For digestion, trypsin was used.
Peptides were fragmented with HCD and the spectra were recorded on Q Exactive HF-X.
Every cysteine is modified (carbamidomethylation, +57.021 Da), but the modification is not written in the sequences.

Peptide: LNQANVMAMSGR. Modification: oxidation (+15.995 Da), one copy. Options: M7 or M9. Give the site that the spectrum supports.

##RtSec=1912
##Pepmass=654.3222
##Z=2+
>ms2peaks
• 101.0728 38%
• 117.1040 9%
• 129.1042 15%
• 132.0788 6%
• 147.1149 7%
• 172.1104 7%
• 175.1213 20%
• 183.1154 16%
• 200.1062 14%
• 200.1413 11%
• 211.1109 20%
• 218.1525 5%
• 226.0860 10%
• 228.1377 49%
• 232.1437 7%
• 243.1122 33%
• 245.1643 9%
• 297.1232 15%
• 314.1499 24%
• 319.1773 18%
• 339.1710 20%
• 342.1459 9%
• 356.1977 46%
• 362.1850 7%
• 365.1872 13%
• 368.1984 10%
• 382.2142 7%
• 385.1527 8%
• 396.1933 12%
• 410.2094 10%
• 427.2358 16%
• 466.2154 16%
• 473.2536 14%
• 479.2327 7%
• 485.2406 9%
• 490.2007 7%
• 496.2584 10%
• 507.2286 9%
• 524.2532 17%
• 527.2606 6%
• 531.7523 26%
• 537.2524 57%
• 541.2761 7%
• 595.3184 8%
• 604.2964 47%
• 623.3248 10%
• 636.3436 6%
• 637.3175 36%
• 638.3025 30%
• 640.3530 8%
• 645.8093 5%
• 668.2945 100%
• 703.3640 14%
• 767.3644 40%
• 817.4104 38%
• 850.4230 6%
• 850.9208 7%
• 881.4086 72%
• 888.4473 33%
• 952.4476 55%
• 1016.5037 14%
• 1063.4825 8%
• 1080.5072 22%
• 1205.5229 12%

The modified site is M9, giving LNQANVMAM[Oxidation]SGR. y4 at 466.2154 and y5 at 537.2524 can be explained by M9 but not by M7.

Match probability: 99%
Ion assignments: 101.0728 = immonium Q | 172.1104 = QA-CO internal | 175.1213 = y1 | 200.1062 = QA internal | 200.1413 = a2 | 211.1109 = b2-NH3 | 228.1377 = b2 | 232.1437 = y2 | 243.1122 = NQ internal | 314.1499 = NQA internal | 319.1773 = y3 | 339.1710 = b3-NH3 | 356.1977 = b3 | 410.2094 = b4-NH3 | 427.2358 = b4 | 466.2154 = y4 | 473.2536 = y5-CH4SO | 524.2532 = b5-NH3 | 531.7523 = y10-H2O++ | 537.2524 = y5 | 541.2761 = b5 | 604.2964 = y6-CH4SO | 623.3248 = b6-NH3 | 640.3530 = b6 | 645.8093 = precursor-NH3++ | 668.2945 = y6 | 703.3640 = y7-CH4SO | 767.3644 = y7 | 817.4104 = y8-CH4SO | 881.4086 = y8 | 888.4473 = y9-CH4SO | 952.4476 = y9 | 1016.5037 = y10-CH4SO | 1063.4825 = y10-NH3 | 1080.5072 = y10